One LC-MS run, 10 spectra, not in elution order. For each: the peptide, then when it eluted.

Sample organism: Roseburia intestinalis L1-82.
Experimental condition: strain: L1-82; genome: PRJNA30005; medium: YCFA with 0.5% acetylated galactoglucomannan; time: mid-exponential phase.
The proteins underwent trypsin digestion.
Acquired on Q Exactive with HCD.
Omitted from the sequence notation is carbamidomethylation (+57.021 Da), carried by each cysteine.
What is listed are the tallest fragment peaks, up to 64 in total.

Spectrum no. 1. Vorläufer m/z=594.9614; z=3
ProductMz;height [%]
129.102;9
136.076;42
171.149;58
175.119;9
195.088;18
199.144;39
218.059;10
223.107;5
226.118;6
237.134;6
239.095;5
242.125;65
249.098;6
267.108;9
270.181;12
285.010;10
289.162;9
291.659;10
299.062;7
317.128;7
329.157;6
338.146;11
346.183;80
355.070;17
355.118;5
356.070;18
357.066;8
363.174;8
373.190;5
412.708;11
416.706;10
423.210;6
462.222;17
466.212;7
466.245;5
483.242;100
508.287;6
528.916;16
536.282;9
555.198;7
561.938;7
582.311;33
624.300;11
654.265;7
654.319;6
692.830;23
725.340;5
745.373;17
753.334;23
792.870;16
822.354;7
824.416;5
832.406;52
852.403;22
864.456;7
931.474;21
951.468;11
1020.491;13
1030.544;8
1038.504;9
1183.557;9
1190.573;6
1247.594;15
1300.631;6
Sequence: VVAEHGCVVSYVHGGGR, 0.99
Ions assigned: 175.119 y1 | 289.162 y3 | 346.183 y4 | 483.242 y5 | 242.125 y5(2+) | 582.311 y6 | 291.659 y6(2+) | 745.373 y7 | 373.190 y7(2+) | 832.406 y8 | 416.706 y8(2+) | 931.474 y9 | 466.245 y9(2+) | 1030.544 y10 | 1190.573 y11 | 1247.594 y12 | 624.300 y12(2+) | 692.830 y13(2+) | 792.870 y15(2+) | 528.916 y15(3+) | 561.938 y16(3+) | 199.144 b2 | 270.181 b3 | 536.282 b5 | 753.334 b7 | 852.403 b8 | 951.468 b9 | 1038.504 b10 | 1300.631 b12 | 329.157 y4-17 | 466.212 y5-17 | 1020.491 b10-18 | 1183.557 b11-18 | 171.149 a2 | 508.287 a5 | 725.340 a7 | 195.088 int. HG | 218.059 int. GC | 237.134 int. VH | 249.098 int. EH-18 | 267.108 int. EH | 317.128 int. GCV | 338.146 int. AEH | 355.118 int. HGC | 136.076 imm(Y)
RT: 15.0 min

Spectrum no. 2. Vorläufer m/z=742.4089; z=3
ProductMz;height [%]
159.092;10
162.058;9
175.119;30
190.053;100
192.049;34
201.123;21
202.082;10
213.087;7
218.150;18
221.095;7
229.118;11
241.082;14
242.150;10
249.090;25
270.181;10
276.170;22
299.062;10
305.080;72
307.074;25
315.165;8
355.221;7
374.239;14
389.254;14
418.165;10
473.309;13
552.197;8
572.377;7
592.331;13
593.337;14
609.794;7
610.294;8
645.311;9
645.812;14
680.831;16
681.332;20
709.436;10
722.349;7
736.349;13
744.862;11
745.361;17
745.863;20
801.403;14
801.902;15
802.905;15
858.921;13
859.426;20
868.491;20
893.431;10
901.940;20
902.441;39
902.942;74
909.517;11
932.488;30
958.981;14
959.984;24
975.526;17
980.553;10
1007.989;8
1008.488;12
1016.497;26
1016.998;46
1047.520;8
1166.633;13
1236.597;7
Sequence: FKLQEGEKVWAAEHVVGVAK, 0.99
Ions assigned: 218.150 y2 | 374.239 y4 | 473.309 y5 | 572.377 y6 | 709.436 y7 | 355.221 y7(2+) | 909.517 y9 | 980.553 y10 | 1166.633 y11 | 975.526 y18(2+) | 276.170 b2 | 389.254 b3 | 201.123 y2-17 | 315.165 b5-17(2+) | 159.092 imm(W)
Probably co-isolated: M[+15.9949]TTSDPIADM[+15.9949]LTR/2 at m/z 742.34, with 175.119 y1 | 249.090 b2 | 552.197 b5 | 722.349 y6 | 932.488 y8 | 1047.520 y9
RT: 25.8 min

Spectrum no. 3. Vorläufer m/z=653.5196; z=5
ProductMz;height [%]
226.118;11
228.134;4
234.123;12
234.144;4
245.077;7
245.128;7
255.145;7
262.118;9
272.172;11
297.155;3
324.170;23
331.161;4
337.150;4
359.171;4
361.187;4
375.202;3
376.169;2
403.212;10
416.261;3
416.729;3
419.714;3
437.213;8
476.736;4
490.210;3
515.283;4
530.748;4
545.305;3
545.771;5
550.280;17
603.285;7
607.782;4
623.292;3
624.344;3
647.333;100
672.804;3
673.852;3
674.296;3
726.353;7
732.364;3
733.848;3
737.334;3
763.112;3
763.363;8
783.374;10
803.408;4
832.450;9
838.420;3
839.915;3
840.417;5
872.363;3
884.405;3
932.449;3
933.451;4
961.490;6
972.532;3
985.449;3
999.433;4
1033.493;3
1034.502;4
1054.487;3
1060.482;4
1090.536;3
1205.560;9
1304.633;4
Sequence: SKDAIHWNFDENKINFVDEEGKPFMPR, 0.99
Ions assigned: 272.172 y2 | 403.212 y3 | 550.280 y4 | 647.333 y5 | 324.170 y5(2+) | 832.450 y7 | 416.729 y7(2+) | 961.490 y8 | 1090.536 y9 | 545.771 y9(2+) | 1205.560 y10 | 603.285 y10(2+) | 1304.633 y11 | 726.353 y12(2+) | 783.374 y13(2+) | 839.915 y14(2+) | 331.161 b3 | 515.283 b5 | 838.420 b7 | 419.714 b7(2+) | 476.736 b8(2+) | 607.782 b10(2+) | 255.145 y2-17 | 228.134 int. IN | 234.123 int. NF-28 | 245.077 int. DE | 245.128 int. PF | 262.118 int. NF | 361.187 int. NFV | 375.202 int. INF | 376.169 int. PFM | 437.213 int. DAIH | 840.417 y14(2+) 13C
RT: 35.5 min

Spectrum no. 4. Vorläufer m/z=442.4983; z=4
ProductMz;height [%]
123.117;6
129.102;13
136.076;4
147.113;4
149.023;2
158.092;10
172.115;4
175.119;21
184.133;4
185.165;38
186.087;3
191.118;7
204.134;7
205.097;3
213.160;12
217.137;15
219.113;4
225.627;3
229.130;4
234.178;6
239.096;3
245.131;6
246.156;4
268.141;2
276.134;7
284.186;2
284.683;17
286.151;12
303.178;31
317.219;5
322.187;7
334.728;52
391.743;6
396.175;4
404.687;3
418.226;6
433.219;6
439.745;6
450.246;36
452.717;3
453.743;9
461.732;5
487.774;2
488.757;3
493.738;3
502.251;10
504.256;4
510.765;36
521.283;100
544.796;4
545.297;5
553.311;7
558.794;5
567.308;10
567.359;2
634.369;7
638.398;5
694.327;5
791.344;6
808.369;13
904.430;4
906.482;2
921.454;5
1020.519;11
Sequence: LVKEHNNANIIAFGAR, 0.99
Ions assigned: 175.119 y1 | 246.156 y2 | 303.178 y3 | 450.246 y4 | 225.627 y4(2+) | 521.283 y5 | 634.369 y6 | 213.160 b2 | 418.226 b7(2+) | 906.482 b8 | 453.743 b8(2+) | 1020.519 b9 | 510.765 b9(2+) | 567.308 b10(2+) | 158.092 y1-17 | 229.130 y2-17 | 286.151 y3-17 | 433.219 y4-17 | 504.256 y5-17 | 502.251 b9-17(2+) | 558.794 b10-17(2+) | 185.165 a2 | 186.087 int. NA | 191.118 int. AF-28 | 205.097 int. FG | 219.113 int. AF | 276.134 int. AFG
RT: 18.4 min

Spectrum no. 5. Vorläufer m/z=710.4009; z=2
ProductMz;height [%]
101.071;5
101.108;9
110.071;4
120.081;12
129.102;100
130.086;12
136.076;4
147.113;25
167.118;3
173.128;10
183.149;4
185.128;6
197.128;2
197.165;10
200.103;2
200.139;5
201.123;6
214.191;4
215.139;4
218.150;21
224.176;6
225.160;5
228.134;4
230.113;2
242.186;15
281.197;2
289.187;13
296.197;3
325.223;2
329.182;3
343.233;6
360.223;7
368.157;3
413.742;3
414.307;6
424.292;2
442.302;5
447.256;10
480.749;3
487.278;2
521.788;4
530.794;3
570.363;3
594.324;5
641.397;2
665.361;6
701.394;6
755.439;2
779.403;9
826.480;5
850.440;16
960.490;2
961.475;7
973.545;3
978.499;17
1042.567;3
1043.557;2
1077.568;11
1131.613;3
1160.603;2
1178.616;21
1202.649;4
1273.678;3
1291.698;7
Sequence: KLTVQANAFSAAAK, 0.99
Ions assigned: 147.113 y1 | 218.150 y2 | 289.187 y3 | 360.223 y4 | 447.256 y5 | 594.324 y6 | 665.361 y7 | 779.403 y8 | 850.440 y9 | 978.499 y10 | 1077.568 y11 | 1178.616 y12 | 1291.698 y13 | 242.186 b2 | 343.233 b3 | 442.302 b4 | 570.363 b5 | 641.397 b6 | 755.439 b7 | 826.480 b8 | 413.742 b8(2+) | 973.545 b9 | 487.278 b9(2+) | 530.794 b10(2+) | 1131.613 b11 | 1202.649 b12 | 1273.678 b13 | 129.102 y1-18 | 130.086 y1-17 | 200.139 y2-18 | 201.123 y2-17 | 960.490 y10-18 | 961.475 y10-17 | 480.749 y10-18(2+) | 1160.603 y12-18 | 224.176 b2-18 | 225.160 b2-17 | 325.223 b3-18 | 424.292 b4-18 | 1042.567 b10-18 | 1043.557 b10-17 | 521.788 b10-18(2+) | 101.108 a1 | 214.191 a2 | 414.307 a4 | 701.394 prec-18(2+) | 197.128 int. LT-18 | 200.103 int. QA | 215.139 int. LT | 228.134 int. VQ | 230.113 int. SAA | 329.182 int. TVQ | 101.071 imm(Q) | 120.081 imm(F)
RT: 18.8 min

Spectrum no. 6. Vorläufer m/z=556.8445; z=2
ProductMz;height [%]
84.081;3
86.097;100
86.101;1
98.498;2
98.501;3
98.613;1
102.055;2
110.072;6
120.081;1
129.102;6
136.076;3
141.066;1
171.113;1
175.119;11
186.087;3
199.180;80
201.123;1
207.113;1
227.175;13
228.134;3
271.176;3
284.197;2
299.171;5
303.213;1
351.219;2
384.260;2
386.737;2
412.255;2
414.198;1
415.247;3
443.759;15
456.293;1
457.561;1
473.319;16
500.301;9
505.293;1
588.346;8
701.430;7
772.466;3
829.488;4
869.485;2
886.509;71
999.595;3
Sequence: LIGGALDGLKR, 0.99
Ions assigned: 175.119 y1 | 303.213 y2 | 473.319 y4 | 588.346 y5 | 701.430 y6 | 351.219 y6(2+) | 772.466 y7 | 386.737 y7(2+) | 829.488 y8 | 415.247 y8(2+) | 886.509 y9 | 443.759 y9(2+) | 999.595 y10 | 500.301 y10(2+) | 227.175 b2 | 284.197 b3 | 412.255 b5 | 456.293 y4-17 | 869.485 y9-17 | 199.180 a2 | 384.260 a5 | 171.113 int. IG | 186.087 int. GGA | 228.134 int. IGG | 299.171 int. IGGA | 84.081 imm(K-17) | 86.097 imm(L/I)
RT: 21.9 min

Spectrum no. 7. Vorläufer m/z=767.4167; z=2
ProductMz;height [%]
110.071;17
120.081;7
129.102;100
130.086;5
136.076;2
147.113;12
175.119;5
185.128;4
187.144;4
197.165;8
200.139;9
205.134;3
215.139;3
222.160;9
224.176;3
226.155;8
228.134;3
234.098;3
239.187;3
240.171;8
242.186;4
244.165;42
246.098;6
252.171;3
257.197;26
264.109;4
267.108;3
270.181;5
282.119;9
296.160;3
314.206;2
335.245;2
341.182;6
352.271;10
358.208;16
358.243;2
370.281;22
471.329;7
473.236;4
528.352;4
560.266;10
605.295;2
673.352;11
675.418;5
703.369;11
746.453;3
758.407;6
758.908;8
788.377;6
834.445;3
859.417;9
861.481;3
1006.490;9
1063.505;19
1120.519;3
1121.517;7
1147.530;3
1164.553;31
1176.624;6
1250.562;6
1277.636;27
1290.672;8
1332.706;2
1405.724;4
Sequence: KKITGFADLSDNPK, 0.99
Ions assigned: 147.113 y1 | 244.165 y2 | 358.208 y3 | 473.236 y4 | 560.266 y5 | 673.352 y6 | 788.377 y7 | 859.417 y8 | 1006.490 y9 | 1063.505 y10 | 1164.553 y11 | 1277.636 y12 | 1405.724 y13 | 703.369 y13(2+) | 257.197 b2 | 370.281 b3 | 471.329 b4 | 528.352 b5 | 675.418 b6 | 746.453 b7 | 861.481 b8 | 1176.624 b11 | 1290.672 b12 | 129.102 y1-18 | 130.086 y1-17 | 226.155 y2-18 | 341.182 y3-17 | 1147.530 y11-17 | 239.187 b2-18 | 240.171 b2-17 | 352.271 b3-18 | 758.407 prec-18(2+) | 758.908 prec-17(2+) | 187.144 int. IT-28 | 215.139 int. IT | 242.186 int. KI | 120.081 imm(F)
RT: 16.5 min

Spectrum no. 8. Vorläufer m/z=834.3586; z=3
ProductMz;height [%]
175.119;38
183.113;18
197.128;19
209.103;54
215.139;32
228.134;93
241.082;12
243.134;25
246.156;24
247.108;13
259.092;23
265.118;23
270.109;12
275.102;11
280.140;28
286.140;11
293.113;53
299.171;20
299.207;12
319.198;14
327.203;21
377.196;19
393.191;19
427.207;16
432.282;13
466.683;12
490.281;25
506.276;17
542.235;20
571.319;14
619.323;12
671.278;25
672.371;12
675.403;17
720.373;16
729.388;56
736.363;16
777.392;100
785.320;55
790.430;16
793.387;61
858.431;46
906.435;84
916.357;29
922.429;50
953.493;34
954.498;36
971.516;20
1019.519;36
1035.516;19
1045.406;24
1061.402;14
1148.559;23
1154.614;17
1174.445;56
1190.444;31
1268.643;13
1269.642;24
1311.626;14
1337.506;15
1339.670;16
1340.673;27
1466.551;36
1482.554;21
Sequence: AHAFDENM[+15.9949]EEYEIEGTELMAR, 0.98
Ions assigned: 175.119 y1 | 246.156 y2 | 377.196 y3 | 490.281 y4 | 619.323 y5 | 720.373 y6 | 777.392 y7 | 906.435 y8 | 1019.519 y9 | 1148.559 y10 | 1311.626 y11 | 209.103 b2 | 280.140 b3 | 427.207 b4 | 542.235 b5 | 671.278 b6 | 785.320 b7 | 466.683 b8(2+) | 1061.402 b9 | 1190.444 b10 | 1482.554 b12
RT: 34.4 min

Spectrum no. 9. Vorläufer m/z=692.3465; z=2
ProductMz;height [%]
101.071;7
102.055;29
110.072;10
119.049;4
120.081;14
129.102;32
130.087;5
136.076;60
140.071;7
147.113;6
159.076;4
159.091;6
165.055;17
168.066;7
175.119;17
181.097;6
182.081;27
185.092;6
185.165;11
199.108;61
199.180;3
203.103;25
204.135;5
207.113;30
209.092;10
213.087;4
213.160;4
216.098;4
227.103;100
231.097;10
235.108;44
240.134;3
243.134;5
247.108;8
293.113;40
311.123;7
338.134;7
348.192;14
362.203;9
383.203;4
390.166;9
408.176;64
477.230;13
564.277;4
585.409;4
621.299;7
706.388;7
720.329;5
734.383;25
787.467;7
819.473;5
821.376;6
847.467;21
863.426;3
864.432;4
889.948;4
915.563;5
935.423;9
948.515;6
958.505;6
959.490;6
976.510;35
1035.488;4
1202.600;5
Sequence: KGNTYGLIEPEY, 0.99
Ions assigned: 182.081 y1 | 311.123 y2 | 408.176 y3 | 564.277 b5 | 621.299 b6 | 734.383 b7 | 847.467 b8 | 976.510 b9 | 1202.600 b11 | 293.113 y2-18 | 390.166 y3-18 | 383.203 b4-18 | 958.505 b9-18 | 959.490 b9-17 | 706.388 a7 | 819.473 a8 | 948.515 a9 | 102.055 imm(E) | 136.076 imm(Y)
RT: 30.2 min

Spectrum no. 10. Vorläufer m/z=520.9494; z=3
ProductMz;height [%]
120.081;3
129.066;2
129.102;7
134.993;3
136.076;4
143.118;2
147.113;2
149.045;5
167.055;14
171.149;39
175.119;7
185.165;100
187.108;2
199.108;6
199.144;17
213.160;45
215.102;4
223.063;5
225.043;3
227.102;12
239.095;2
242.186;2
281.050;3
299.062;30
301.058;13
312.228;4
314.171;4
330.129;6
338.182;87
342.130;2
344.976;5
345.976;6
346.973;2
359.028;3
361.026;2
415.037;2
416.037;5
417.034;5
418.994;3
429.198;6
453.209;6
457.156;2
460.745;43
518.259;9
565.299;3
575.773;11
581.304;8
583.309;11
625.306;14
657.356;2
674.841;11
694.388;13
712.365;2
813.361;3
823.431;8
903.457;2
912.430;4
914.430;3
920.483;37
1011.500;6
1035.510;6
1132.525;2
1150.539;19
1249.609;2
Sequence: VIVVDDPELKDYR, 0.99
Ions assigned: 175.119 y1 | 338.182 y2 | 453.209 y3 | 581.304 y4 | 694.388 y5 | 823.431 y6 | 920.483 y7 | 460.745 y7(2+) | 1035.510 y8 | 518.259 y8(2+) | 1150.539 y9 | 575.773 y9(2+) | 1249.609 y10 | 625.306 y10(2+) | 674.841 y11(2+) | 213.160 b2 | 312.228 b3 | 903.457 y7-17 | 1132.525 y9-18 | 185.165 a2 | 171.149 int. VV-28 | 187.108 int. VD-28 | 199.108 int. PE-28 | 199.144 int. VV | 215.102 int. VD | 227.102 int. PE | 242.186 int. LK | 314.171 int. VVD | 330.129 int. VDD | 342.130 int. DPE | 429.198 int. VVDD | 457.156 int. DDPE | 583.309 int. PELKD | 136.076 imm(Y)
RT: 25.9 min